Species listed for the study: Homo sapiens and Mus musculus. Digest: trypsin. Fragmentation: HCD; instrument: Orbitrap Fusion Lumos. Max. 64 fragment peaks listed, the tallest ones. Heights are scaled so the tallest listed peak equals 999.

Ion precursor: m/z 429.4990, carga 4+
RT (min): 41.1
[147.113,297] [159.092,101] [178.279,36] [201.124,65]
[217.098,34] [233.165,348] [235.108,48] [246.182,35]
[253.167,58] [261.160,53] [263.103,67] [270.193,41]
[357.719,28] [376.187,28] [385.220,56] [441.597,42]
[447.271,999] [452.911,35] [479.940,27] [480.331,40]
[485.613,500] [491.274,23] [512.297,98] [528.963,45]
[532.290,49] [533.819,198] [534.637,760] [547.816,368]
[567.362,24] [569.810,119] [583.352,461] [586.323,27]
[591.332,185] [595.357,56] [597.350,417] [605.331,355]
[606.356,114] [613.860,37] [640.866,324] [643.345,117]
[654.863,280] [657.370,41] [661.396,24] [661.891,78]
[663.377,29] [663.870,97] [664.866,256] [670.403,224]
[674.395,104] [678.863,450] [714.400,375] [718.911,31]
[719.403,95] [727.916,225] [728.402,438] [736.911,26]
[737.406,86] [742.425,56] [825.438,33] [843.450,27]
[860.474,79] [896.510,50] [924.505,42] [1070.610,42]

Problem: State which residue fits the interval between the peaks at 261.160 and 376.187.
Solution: The peaks are 115.027 apart, matching aspartate (D) with residue mass 115.027.

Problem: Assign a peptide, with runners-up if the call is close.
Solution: LFDIRPIWSRNAVK, high

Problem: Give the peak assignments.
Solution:
147.113,y1
159.092,imm W
233.165,a2
235.108,internal FD-CO
246.182,y2
261.160,b2
263.103,internal FD
270.193,internal IR
376.187,b3
385.220,internal DIR
447.271,y11(3+)
480.331,internal IRPI
485.613,y12(3+)
512.297,b8-H2O(2+)
532.290,internal FDIR
534.637,y13(3+)
613.860,y10(2+)
657.370,y6-NH3
661.396,y11-H2O(2+)
661.891,y11-NH3(2+)
670.403,y11(2+)
674.395,y6
718.911,y12-H2O(2+)
719.403,y12-NH3(2+)
727.916,y12(2+)
742.425,b6
843.450,y7-NH3
860.474,y7
1070.610,y9

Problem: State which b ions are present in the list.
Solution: b2, b3 and b6.